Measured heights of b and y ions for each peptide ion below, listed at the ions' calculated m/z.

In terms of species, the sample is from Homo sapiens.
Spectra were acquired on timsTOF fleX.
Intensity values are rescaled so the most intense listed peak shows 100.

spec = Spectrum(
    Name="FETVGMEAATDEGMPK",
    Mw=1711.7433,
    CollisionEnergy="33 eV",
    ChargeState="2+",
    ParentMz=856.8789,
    mz=np.array([665.296, 534.256, 432.228, 378.166, 244.166, 848.382, 794.339, 277.118, 1179.502, 561.270, 936.413, 1152.488, 1236.524, 865.376, 676.297, 919.419, 1048.462, 477.234, 1469.592, 777.345, 1037.461, 1335.592, 1281.530]),
    intensity=np.array([100, 86, 83, 80, 72, 72, 69, 68, 68, 63, 57, 57, 57, 53, 52, 52, 52, 50, 41, 30, 28, 20, 15]),
    ann=["b6", "b5", "y4", "b3", "y2", "y8", "b7", "b2", "y11", "y5", "b9", "b11", "y12", "b8", "y6", "y9", "y10", "b4", "b14", "y7", "b10", "y13", "b12"]
)

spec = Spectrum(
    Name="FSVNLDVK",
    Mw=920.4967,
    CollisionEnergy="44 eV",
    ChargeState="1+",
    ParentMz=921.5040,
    mz=np.array([588.335, 448.219, 676.330, 775.398, 361.208]),
    intensity=np.array([100, 80, 62, 53, 42]),
    ann=["y5", "b4", "b6", "b7", "y3"]
)

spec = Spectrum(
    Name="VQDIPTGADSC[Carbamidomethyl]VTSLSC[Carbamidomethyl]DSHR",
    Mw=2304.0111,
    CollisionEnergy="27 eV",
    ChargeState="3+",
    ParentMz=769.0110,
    mz=np.array([925.394, 876.867, 456.245, 826.344, 343.161]),
    intensity=np.array([100, 84, 70, 66, 63]),
    ann=["y17++", "y16++", "b4", "y15++", "b3"]
)

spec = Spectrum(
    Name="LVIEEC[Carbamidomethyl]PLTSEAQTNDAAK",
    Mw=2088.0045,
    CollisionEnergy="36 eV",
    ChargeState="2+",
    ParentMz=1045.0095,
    mz=np.array([404.214, 947.443, 1345.659, 1034.475, 744.360, 818.400, 1135.523]),
    intensity=np.array([100, 96, 83, 62, 48, 45, 26]),
    ann=["y4", "y9", "y13", "y10", "b6", "y8", "y11"]
)

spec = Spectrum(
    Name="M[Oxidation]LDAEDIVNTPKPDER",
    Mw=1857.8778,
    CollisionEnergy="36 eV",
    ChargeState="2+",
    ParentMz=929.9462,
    mz=np.array([304.162, 516.241, 691.260, 741.389, 1055.548, 1168.632, 956.480, 576.233]),
    intensity=np.array([100, 87, 73, 62, 47, 42, 38, 33]),
    ann=["y2", "y4", "b6", "y6", "y9", "y10", "y8", "b5"]
)

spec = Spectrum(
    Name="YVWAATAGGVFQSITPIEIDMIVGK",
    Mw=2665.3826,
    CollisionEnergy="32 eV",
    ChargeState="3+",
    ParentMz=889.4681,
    mz=np.array([557.812, 1114.618, 520.255, 976.489, 449.218, 416.287, 895.492, 763.377, 692.340, 1215.665, 1123.557, 591.293, 1328.749, 1017.565, 775.438, 1109.593]),
    intensity=np.array([100, 79, 59, 48, 43, 41, 41, 31, 31, 31, 24, 15, 6, 6, 5, 5]),
    ann=["y10++", "y10", "b4", "b10", "b3", "y4", "y16++", "b7", "b6", "y11", "b11", "b5", "y12", "y9", "y7", "y22++"]
)

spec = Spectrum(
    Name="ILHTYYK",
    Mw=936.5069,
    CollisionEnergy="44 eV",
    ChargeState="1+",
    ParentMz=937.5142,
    mz=np.array([574.287, 473.239, 465.282, 364.234, 791.409, 628.345, 711.346]),
    intensity=np.array([100, 73, 55, 54, 46, 39, 35]),
    ann=["y4", "y3", "b4", "b3", "b6", "b5", "y5"]
)

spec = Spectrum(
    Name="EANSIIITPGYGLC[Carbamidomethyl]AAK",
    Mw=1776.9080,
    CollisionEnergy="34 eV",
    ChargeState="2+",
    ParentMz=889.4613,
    mz=np.array([936.461, 628.330, 515.246, 1037.508, 741.414, 842.462, 1150.593, 402.162, 1263.677, 619.323, 289.187, 839.408, 1329.705, 315.130, 1463.793, 939.515, 449.218, 782.387, 1159.599, 1376.761, 562.302, 996.536]),
    intensity=np.array([100, 61, 58, 56, 45, 39, 31, 27, 22, 20, 16, 15, 13, 11, 10, 9, 9, 8, 7, 6, 5, 5]),
    ann=["y9", "b6", "b5", "y10", "b7", "b8", "y11", "b4", "y12", "y6", "y3", "y8", "b13", "b3", "y14", "b9", "y4", "y7", "b11", "y13", "y5", "b10"]
)

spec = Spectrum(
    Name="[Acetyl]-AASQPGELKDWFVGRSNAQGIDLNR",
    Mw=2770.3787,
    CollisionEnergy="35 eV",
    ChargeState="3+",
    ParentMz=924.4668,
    mz=np.array([924.461, 683.299, 924.479, 796.384, 1243.650, 700.374, 630.357]),
    intensity=np.array([100, 79, 53, 38, 32, 28, 20]),
    ann=["y16++", "b7", "b9", "b8", "y11", "y13++", "y5"]
)